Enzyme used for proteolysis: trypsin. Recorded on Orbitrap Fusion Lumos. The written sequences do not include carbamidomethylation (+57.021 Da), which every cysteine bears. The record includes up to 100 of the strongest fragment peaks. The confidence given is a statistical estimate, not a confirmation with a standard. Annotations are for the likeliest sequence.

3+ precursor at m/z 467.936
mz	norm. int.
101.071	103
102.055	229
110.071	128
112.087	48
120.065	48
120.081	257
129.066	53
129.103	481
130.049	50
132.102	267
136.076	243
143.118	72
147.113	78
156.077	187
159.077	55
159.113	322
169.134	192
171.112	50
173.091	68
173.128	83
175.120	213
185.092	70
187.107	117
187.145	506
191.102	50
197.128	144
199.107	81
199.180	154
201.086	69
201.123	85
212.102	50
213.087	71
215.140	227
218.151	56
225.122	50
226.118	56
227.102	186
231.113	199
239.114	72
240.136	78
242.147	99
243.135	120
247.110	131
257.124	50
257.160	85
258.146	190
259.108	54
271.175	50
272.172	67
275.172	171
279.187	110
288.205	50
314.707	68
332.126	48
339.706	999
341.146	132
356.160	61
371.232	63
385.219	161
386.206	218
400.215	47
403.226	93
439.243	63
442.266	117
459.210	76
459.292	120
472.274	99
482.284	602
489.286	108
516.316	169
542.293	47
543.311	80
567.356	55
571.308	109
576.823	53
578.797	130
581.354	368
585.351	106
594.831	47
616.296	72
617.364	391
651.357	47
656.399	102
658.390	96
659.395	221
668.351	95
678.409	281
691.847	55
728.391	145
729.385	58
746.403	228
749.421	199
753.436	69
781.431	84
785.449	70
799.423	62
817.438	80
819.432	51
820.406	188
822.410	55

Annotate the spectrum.
101.07 imm(Q) | 102.06 imm(E) | 129.10 y1-H2O | 147.11 y1 | 187.15 a2 | 197.13 b2-H2O | 215.14 b2 | 257.16 y2-H2O | 258.15 y2-NH3 | 275.17 y2 | 371.23 internal LKE | 385.22 y3-H2O | 386.21 y3-NH3 | 400.22 y7-H2O^2 | 403.23 y3 | 442.27 internal KELA | 472.27 b4 | 516.32 y4 | 567.36 b5-H2O | 585.35 b5 | 617.36 y5 | 656.40 b6 | 728.39 y6-H2O | 729.39 y6-NH3 | 746.40 y6 | 785.45 b7 | 799.42 y7-H2O | 817.44 y7

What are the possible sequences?
1. TLKELAETLQQK 0.99

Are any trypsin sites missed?
Yes; the enzyme missed 1, after K3.

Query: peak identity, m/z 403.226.
At m/z 403.226: y3, corresponding to the last 3 residues (QQK), charge 1+.

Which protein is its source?
Putative peptidyl-tRNA hydrolase PTRHD1 (PTRHD1, Q6GMV3), residues 90 to 101.

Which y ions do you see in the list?
y1, y2, y3, y4, y5, y6 and y7.